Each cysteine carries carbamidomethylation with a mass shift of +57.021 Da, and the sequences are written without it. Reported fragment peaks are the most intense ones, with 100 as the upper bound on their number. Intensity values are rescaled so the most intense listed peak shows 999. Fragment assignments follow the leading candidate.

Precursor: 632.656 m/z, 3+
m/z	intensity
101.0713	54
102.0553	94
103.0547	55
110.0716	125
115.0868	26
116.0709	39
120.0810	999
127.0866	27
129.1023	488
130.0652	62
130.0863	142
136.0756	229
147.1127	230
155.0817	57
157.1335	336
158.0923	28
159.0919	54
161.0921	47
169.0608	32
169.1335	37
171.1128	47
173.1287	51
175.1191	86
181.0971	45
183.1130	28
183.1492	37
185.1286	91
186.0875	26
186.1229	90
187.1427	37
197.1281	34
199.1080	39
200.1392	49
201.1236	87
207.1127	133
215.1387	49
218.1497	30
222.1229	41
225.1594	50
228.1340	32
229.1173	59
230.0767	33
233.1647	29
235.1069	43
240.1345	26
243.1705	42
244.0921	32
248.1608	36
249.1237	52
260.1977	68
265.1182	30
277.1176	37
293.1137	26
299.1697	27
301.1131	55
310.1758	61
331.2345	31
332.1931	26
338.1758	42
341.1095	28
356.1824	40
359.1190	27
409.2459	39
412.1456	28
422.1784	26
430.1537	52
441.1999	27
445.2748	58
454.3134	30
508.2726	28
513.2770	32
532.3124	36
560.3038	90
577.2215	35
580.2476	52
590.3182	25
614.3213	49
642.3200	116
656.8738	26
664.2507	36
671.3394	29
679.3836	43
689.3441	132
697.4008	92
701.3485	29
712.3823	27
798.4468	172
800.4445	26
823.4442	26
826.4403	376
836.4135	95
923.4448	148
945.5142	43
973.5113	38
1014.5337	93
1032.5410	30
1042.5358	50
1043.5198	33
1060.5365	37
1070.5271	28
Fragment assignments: {"y1": 147.1127, "y2": 260.1977, "y3": 331.2345, "y4": 445.2748, "y5": 560.3038, "y6": 689.3441, "y7": 836.4135, "y8": 923.4448, "y9": 1070.5271, "b2": 185.1286, "b4": 454.3134, "b6": 697.4008, "b7": 826.4403, "b8": 973.5113, "b9": 1060.5365, "y1-H2O": 129.1023, "y1-NH3": 130.0863, "y2-NH3": 243.1705, "y6-H2O": 671.3394, "b6-H2O": 679.3836, "b9-H2O": 1042.5358, "b9-NH3": 1043.5198, "a2": 157.1335, "a7": 798.4468, "a8": 945.5142, "a9": 1032.5410, "int(NA-CO)": 158.0923, "int(NA)": 186.0875, "int(FS-CO)": 207.1127, "int(DN)": 230.0767, "int(FS)": 235.1069, "int(EN)": 244.0921, "int(EF-CO)": 249.1237, "int(EF)": 277.1176, "int(NAI)": 299.1697, "int(DNA)": 301.1131, "int(EDN-H2O)": 341.1095, "int(EDN)": 359.1190, "int(EDNA)": 430.1537, "int(IREN)": 513.2770, "immonium E": 102.0553, "immonium F": 120.0810}
Possible sequences:
* AIIRENEFSFEDNAIK [99%]
Backbone bonds with an ion: 12 of 15
Source protein: Chromodomain-helicase-DNA-binding protein 3 (CHD3, Q12873)
Position in protein: 824-839
Observed mass: 1894.946 Da
Residues the ladder does not order: A1-I2, I3-R4, E5-N6

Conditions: Origin (species): Homo sapiens. Sample conditions: material: peripheral blood mononuclear cells; treatment: untreated control; extract: nuclear proteins; method: Q Exactive LC-MS/MS. For digestion, trypsin was used. Peptides were fragmented with HCD.